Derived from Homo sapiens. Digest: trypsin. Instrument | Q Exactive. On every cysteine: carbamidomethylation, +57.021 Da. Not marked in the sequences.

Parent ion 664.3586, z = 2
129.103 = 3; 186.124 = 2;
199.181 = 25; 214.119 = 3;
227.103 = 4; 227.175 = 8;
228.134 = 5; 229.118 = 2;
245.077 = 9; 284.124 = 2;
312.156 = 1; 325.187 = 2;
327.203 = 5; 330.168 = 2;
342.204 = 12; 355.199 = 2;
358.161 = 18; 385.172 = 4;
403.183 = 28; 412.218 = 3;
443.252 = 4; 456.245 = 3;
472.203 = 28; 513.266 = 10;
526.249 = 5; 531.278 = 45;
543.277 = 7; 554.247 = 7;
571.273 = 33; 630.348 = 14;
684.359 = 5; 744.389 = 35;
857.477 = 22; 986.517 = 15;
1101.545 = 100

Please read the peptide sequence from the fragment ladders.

The precursor ion at m/z 664.3586 carries charge 2+, so its neutral mass is 1326.703 Da.

For the y series, read from the C-terminus and start from water plus a proton (19.018):
y? 403.183: +384.165 = a stretch that the mass alone does not identify
y? 531.278: +128.095 = K
y? 630.348: +99.070 = V
y? 744.389: +114.041 = N
y? 857.477: +113.088 = L/I
y? 986.517: +129.040 = E
y? 1101.545: +115.028 = D
Delta mass, final y ion to intact peptide (MH+): 226.16 = perhaps L/I + L/I

In the b series, reading runs from the N-terminus and begins at a proton (1.007):
b2 227.175: +226.168 = perhaps L/I + L/I
b3 342.204: +115.029 = D

Reading, N- to C-terminus: [226.168 Da]DELNVK[384.165 Da] (unresolved stretches are given as masses). Mass does not tell L from I, so L stands for either.

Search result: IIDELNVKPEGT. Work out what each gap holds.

Gap 226.168 -> II (226.168)
Gap 384.165 -> PEGT (384.164)
Total: 1326.703 Da calculated, 1326.703 Da from the precursor.

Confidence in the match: firm, 99%
Explained peaks: 403.183: y4, 531.278: y5, 630.348: y6, 744.389: y7, 857.477: y8, 986.517: y9, 1101.545: y10, 227.175: b2, 342.204: b3, 385.172: y4-H2O, 513.266: y5-H2O, 199.181: a2, 186.124: NV-CO internal, 214.119: NV internal, 227.103: PE internal, 228.134: LN internal, 229.118: ID internal, 245.077: DE internal, 284.124: PEG internal, 327.203: LNV internal, 355.199: KPE internal, 358.161: IDE internal, 412.218: KPEG internal, 456.245: ELNV internal, 472.203: DELN internal